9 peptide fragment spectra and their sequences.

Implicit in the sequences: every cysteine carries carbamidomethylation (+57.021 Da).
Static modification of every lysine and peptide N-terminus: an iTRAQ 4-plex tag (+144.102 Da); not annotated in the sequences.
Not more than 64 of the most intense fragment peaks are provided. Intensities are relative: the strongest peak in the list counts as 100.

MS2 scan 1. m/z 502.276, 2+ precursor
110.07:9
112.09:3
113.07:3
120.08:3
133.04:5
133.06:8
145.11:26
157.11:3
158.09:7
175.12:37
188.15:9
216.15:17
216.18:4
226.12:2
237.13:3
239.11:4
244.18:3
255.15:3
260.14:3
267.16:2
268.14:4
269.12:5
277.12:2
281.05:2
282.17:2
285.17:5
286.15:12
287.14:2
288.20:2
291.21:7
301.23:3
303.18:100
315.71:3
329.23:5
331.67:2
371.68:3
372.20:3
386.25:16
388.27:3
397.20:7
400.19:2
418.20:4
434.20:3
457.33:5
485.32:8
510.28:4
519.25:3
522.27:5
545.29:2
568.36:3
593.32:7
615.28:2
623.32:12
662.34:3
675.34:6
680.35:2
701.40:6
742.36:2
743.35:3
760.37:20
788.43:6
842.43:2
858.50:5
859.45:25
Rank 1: VHTAFER, secure
Theoretical neutral mass: 1002.5369 Da
Explained intensity: 32%
Explained peaks:
| m/z | ion |
|---|---|
| 110.07 | immonium H |
| 112.09 | immonium R-NH3 |
| 120.08 | immonium F |
| 145.11 | whole tag |
| 157.11 | y1-H2O |
| 158.09 | y1-NH3 |
| 175.12 | y1 |
| 216.18 | a1 |
| 244.18 | b1 |
| 286.15 | y2-H2O |
| 287.14 | y2-NH3 |
| 371.68 | y6-H2O²⁺ |
| 434.20 | y3-NH3 |
| 522.27 | y4 |
| 623.32 | y5 |
| 742.36 | y6-H2O |
| 760.37 | y6 |

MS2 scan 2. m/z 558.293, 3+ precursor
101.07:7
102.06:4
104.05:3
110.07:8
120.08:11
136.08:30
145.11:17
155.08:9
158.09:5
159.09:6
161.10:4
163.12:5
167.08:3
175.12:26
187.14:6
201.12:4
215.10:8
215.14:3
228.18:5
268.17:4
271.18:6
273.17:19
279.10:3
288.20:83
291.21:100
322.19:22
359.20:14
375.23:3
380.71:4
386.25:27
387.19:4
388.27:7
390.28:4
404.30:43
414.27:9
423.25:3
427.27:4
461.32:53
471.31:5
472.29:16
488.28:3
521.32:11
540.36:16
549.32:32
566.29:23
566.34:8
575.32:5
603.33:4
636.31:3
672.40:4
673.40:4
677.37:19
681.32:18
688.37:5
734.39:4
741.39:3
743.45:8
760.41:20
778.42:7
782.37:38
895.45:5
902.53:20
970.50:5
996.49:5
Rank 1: QLYQTLTDYDIR, secure
Theoretical neutral mass: 1671.8590 Da
Explained intensity: 47%
Explained peaks:
| m/z | ion |
|---|---|
| 101.07 | immonium Q |
| 136.08 | immonium Y |
| 145.11 | whole tag |
| 158.09 | y1-NH3 |
| 175.12 | y1 |
| 187.14 | int. TL-CO |
| 215.14 | int. TL |
| 271.18 | y2-NH3 |
| 273.17 | b1 |
| 279.10 | int. DY |
| 288.20 | y2 |
| 386.25 | b2 |
| 521.32 | a3 |
| 549.32 | b3 |
| 566.29 | y4 |
| 677.37 | b4 |
| 681.32 | y5 |
| 760.41 | b5-H2O |
| 778.42 | b5 |
| 782.37 | y6 |
| 895.45 | y7 |
| 996.49 | y8 |

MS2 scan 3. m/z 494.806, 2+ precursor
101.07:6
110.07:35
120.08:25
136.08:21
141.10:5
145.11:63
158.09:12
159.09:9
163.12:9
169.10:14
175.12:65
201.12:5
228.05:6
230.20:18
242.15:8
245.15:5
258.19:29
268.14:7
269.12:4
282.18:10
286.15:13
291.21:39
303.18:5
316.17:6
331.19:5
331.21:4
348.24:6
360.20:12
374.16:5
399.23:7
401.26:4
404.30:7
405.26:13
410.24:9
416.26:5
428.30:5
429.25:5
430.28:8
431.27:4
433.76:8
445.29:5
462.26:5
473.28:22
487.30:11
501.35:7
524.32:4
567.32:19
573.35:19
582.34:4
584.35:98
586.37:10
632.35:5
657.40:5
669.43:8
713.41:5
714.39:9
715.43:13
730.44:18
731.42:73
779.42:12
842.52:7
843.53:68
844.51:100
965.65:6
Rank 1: LFPALQR, secure
Theoretical neutral mass: 987.5987 Da
Explained intensity: 49%
Explained peaks:
| m/z | ion |
|---|---|
| 101.07 | immonium Q |
| 120.08 | immonium F |
| 145.11 | whole tag |
| 158.09 | y1-NH3 |
| 175.12 | y1 |
| 230.20 | a1 |
| 258.19 | b1 |
| 282.18 | int. PAL |
| 286.15 | y2-NH3 |
| 303.18 | y2 |
| 316.17 | int. FPA |
| 399.23 | y3-NH3 |
| 405.26 | b2 |
| 410.24 | int. PALQ |
| 416.26 | y3 |
| 429.25 | int. FPAL |
| 487.30 | y4 |
| 567.32 | y5-NH3 |
| 573.35 | b4 |
| 584.35 | y5 |
| 714.39 | y6-NH3 |
| 731.42 | y6 |

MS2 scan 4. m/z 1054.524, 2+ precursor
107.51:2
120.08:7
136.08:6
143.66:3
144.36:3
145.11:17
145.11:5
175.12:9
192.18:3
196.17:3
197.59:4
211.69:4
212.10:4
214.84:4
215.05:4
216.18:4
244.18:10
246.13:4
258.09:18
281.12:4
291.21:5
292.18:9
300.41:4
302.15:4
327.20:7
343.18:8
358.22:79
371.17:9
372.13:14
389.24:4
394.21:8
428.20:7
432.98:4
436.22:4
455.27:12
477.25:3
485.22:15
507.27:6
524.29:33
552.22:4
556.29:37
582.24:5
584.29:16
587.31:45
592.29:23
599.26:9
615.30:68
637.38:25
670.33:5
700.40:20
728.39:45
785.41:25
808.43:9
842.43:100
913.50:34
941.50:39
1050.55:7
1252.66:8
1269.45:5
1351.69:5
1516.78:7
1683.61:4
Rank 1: FAGGDYTTTIEAFISASGR, probable
Theoretical neutral mass: 2107.0344 Da
Explained intensity: 12%
Explained peaks:
| m/z | ion |
|---|---|
| 120.08 | immonium F |
| 136.08 | immonium Y |
| 145.11 | whole tag |
| 175.12 | y1 |
| 292.18 | b1 |
| 302.15 | y3-NH3 |
| 592.29 | b5 |
| 808.43 | y8 |
| 1050.55 | y10 |
| 1252.66 | y12 |
| 1516.78 | y14 |

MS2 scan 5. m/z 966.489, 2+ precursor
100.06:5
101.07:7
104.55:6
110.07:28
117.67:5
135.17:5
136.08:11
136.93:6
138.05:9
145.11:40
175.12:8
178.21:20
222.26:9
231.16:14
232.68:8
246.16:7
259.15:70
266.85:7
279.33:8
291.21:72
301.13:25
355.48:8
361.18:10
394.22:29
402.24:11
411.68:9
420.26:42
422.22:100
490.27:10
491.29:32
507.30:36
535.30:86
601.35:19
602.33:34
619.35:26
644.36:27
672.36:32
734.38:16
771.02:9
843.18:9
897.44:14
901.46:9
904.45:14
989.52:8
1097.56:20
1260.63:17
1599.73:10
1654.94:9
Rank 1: NYLHYSLYDQAEK, secure
Theoretical neutral mass: 1930.9669 Da
Explained intensity: 81%
Explained peaks:
| m/z | ion |
|---|---|
| 101.07 | immonium Q |
| 110.07 | immonium H |
| 136.08 | immonium Y |
| 145.11 | whole tag |
| 231.16 | a1 |
| 259.15 | b1 |
| 291.21 | y1 |
| 301.13 | int. HY |
| 394.22 | a2 |
| 402.24 | y2-H2O |
| 420.26 | y2 |
| 422.22 | b2 |
| 491.29 | y3 |
| 507.30 | a3 |
| 535.30 | b3 |
| 601.35 | y4-H2O |
| 602.33 | y4-NH3 |
| 619.35 | y4 |
| 644.36 | a4 |
| 672.36 | b4 |
| 734.38 | y5 |
| 897.44 | y6 |
| 904.45 | b6-H2O |
| 1097.56 | y8 |
| 1260.63 | y9 |

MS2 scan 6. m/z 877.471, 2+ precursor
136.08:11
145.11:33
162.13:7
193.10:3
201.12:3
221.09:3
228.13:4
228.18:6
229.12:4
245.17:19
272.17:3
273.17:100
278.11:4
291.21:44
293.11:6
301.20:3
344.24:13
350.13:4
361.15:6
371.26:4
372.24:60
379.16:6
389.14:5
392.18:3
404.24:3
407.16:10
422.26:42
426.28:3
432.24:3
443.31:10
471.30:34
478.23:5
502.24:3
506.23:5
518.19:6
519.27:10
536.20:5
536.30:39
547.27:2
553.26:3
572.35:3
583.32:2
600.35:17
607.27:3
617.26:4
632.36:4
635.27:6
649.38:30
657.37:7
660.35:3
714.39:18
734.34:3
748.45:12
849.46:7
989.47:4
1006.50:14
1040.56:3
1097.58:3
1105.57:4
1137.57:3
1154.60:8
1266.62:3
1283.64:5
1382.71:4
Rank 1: QVVEGGYEVLNMK, secure
Theoretical neutral mass: 1752.9324 Da
Explained intensity: 86%
Explained peaks:
| m/z | ion |
|---|---|
| 136.08 | immonium Y |
| 145.11 | whole tag |
| 193.10 | int. GY-CO |
| 201.12 | int. VE-CO |
| 221.09 | int. GY |
| 228.13 | int. LN |
| 229.12 | int. VE |
| 245.17 | a1 |
| 273.17 | b1 |
| 278.11 | int. GGY |
| 291.21 | y1 |
| 293.11 | int. YE |
| 344.24 | a2 |
| 350.13 | int. GYE |
| 372.24 | b2 |
| 392.18 | int. YEV |
| 404.24 | y2-H2O |
| 407.16 | int. EGGY |
| 422.26 | y2 |
| 443.31 | a3 |
| 471.30 | b3 |
| 519.27 | y3-NH3 |
| 536.30 | y3 |
| 572.35 | a4 |
| 583.32 | b4-NH3 |
| 600.35 | b4 |
| 632.36 | y4-NH3 |
| 649.38 | y4 |
| 657.37 | b5 |
| 714.39 | b6 |
| 748.45 | y5 |
| 989.47 | b8-NH3 |
| 1006.50 | b8 |
| 1040.56 | y7 |
| 1097.58 | y8 |
| 1105.57 | b9 |
| 1137.57 | y9-NH3 |
| 1154.60 | y9 |
| 1266.62 | y10-NH3 |
| 1283.64 | y10 |
| 1382.71 | y11 |

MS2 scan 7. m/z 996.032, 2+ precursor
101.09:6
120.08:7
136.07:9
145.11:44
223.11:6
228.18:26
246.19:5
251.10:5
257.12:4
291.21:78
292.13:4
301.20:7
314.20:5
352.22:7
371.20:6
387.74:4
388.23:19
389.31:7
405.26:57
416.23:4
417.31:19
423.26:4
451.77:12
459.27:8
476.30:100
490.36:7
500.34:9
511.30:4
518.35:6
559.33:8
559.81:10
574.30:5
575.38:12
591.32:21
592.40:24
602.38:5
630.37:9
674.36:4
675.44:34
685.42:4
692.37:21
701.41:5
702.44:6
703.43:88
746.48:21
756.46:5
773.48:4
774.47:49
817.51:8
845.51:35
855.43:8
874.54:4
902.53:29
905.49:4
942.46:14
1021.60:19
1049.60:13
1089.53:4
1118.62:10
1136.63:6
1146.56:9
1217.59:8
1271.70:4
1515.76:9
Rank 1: KTGQAAGFSYTDANK, secure
Theoretical neutral mass: 1990.0485 Da
Explained intensity: 85%
Explained peaks:
| m/z | ion |
|---|---|
| 120.08 | immonium F |
| 136.07 | immonium Y |
| 145.11 | whole tag |
| 223.11 | int. SY-CO |
| 251.10 | int. SY |
| 257.12 | int. GQA |
| 291.21 | y1 |
| 292.13 | int. GFS |
| 388.23 | y2-NH3 |
| 389.31 | a1 |
| 405.26 | y2 |
| 417.31 | b1 |
| 451.77 | b7²⁺ |
| 459.27 | y3-NH3 |
| 476.30 | y3 |
| 490.36 | a2 |
| 500.34 | b2-H2O |
| 518.35 | b2 |
| 559.81 | b9-H2O²⁺ |
| 574.30 | y4-NH3 |
| 575.38 | b3 |
| 591.32 | y4 |
| 674.36 | y5-H2O |
| 675.44 | a4 |
| 685.42 | b4-H2O |
| 692.37 | y5 |
| 703.43 | b4 |
| 746.48 | a5 |
| 756.46 | b5-H2O |
| 774.47 | b5 |
| 817.51 | a6 |
| 845.51 | b6 |
| 855.43 | y6 |
| 874.54 | a7 |
| 902.53 | b7 |
| 942.46 | y7 |
| 1021.60 | a8 |
| 1049.60 | b8 |
| 1089.53 | y8 |
| 1118.62 | b9-H2O |
| 1136.63 | b9 |
| 1146.56 | y9 |
| 1217.59 | y10 |
| 1515.76 | b12 |

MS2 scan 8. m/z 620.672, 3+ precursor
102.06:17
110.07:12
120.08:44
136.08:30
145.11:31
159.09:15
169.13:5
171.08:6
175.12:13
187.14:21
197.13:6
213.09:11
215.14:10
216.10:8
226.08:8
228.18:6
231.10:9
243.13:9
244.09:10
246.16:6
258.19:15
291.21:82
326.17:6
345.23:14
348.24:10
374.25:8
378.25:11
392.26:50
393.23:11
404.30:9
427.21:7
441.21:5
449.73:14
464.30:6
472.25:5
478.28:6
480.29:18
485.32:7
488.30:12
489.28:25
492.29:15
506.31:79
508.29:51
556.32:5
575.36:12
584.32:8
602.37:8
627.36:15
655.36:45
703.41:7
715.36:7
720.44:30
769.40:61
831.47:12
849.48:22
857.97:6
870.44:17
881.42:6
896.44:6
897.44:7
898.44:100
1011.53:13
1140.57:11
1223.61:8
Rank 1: LSYFNELETINTK, secure
Theoretical neutral mass: 1858.9920 Da
Explained intensity: 80%
Explained peaks:
| m/z | ion |
|---|---|
| 102.06 | immonium E |
| 120.08 | immonium F |
| 136.08 | immonium Y |
| 145.11 | whole tag |
| 187.14 | int. TI-CO |
| 197.13 | int. TI-H2O |
| 213.09 | int. ET-H2O |
| 215.14 | int. TI |
| 216.10 | int. NT |
| 226.08 | int. NE-H2O |
| 231.10 | int. ET |
| 243.13 | int. EL |
| 244.09 | int. NE |
| 258.19 | b1 |
| 291.21 | y1 |
| 345.23 | b2 |
| 374.25 | y2-H2O |
| 392.26 | y2 |
| 480.29 | a3 |
| 488.30 | y3-H2O |
| 489.28 | y3-NH3 |
| 506.31 | y3 |
| 508.29 | b3 |
| 602.37 | y4-NH3 |
| 627.36 | a4 |
| 655.36 | b4 |
| 703.41 | y5-NH3 |
| 720.44 | y5 |
| 769.40 | b5 |
| 831.47 | y6-H2O |
| 849.48 | y6 |
| 870.44 | a6 |
| 881.42 | b6-NH3 |
| 898.44 | b6 |
| 1011.53 | b7 |
| 1140.57 | b8 |
| 1223.61 | b9-H2O |

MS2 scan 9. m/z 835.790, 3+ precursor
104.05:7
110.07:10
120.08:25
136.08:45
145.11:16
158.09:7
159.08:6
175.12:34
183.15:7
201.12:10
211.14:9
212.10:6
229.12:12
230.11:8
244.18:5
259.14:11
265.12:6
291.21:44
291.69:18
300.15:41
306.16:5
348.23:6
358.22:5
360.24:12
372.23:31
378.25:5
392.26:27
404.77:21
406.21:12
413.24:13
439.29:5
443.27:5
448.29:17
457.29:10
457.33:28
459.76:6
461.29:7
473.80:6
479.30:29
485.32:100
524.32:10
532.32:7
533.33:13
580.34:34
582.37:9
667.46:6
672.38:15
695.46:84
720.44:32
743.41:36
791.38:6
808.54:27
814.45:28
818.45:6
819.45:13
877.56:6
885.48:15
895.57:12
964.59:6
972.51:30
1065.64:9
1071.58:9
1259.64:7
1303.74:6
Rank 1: VAGLPLISSTYGMVSAAYTSTK, secure
Theoretical neutral mass: 2504.3440 Da
Explained intensity: 65%
Explained peaks:
| m/z | ion |
|---|---|
| 104.05 | immonium M |
| 136.08 | immonium Y |
| 145.11 | whole tag |
| 159.08 | int. SA |
| 183.15 | int. LP-CO |
| 201.12 | int. IS |
| 211.14 | int. LP |
| 212.10 | int. SAA-H2O |
| 230.11 | int. SAA |
| 244.18 | b1 |
| 265.12 | int. TY |
| 291.21 | y1 |
| 372.23 | b3 |
| 392.26 | y2 |
| 457.33 | a4 |
| 461.29 | y3-H2O |
| 479.30 | y3 |
| 485.32 | b4 |
| 580.34 | y4 |
| 582.37 | b5 |
| 667.46 | a6 |
| 695.46 | b6 |
| 743.41 | y5 |
| 808.54 | b7 |
| 814.45 | y6 |
| 877.56 | b8-H2O |
| 885.48 | y7 |
| 895.57 | b8 |
| 964.59 | b9-H2O |
| 972.51 | y8 |
| 1065.64 | b10-H2O |
| 1071.58 | y9 |
| 1259.64 | y11 |
| 1303.74 | b12 |

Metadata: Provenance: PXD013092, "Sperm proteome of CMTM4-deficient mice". The specimen is from Mus musculus. The sample: material: sperm; itraq mix: Cmtm4 knockout and wild type. Enzyme used for proteolysis: trypsin. Analysis was carried out on Q Exactive.